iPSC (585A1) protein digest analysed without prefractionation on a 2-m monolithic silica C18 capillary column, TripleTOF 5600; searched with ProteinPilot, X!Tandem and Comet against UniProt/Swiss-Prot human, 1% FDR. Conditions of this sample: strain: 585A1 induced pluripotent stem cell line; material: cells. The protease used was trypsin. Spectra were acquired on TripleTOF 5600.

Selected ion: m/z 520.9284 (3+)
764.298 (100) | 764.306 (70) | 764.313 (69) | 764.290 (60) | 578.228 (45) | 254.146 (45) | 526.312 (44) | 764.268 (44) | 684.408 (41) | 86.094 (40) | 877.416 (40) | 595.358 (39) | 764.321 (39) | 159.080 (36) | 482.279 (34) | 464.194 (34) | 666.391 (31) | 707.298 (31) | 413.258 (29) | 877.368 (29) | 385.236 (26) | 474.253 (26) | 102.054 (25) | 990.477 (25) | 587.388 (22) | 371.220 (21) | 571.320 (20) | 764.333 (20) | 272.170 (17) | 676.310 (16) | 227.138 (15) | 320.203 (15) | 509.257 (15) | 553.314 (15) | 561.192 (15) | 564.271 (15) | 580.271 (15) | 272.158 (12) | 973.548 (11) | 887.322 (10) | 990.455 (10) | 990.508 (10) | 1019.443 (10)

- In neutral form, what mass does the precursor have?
  Evaluating 3 × (m/z − 1.00728) gives 1559.763 Da.

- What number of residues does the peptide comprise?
  13 residues.

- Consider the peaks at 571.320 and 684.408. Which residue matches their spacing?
  Observed 113.088, residue mass 113.084, matched to leucine or isoleucine (L/I).

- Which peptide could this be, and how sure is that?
  ASILWLIGENC(cam)ER
Probability correct: 99%

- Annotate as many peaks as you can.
  464.194	y3
578.228	y4
764.298	y6
877.368	y7
990.477	y8
272.158	b3
571.320	b5
684.408	b6
580.271	y9-NH3(2+)
254.146	b3-H2O
553.314	b5-H2O
666.391	b6-H2O
86.094	imm(L/I)
102.054	imm(E)

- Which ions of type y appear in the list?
  y3, y4, y6, y7 and y8.

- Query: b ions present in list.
  b3, b5 and b6.

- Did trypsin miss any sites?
  Zero missed sites.

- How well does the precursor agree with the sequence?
  The theoretical m/z is 520.9328, which gives an error of -8.5 ppm.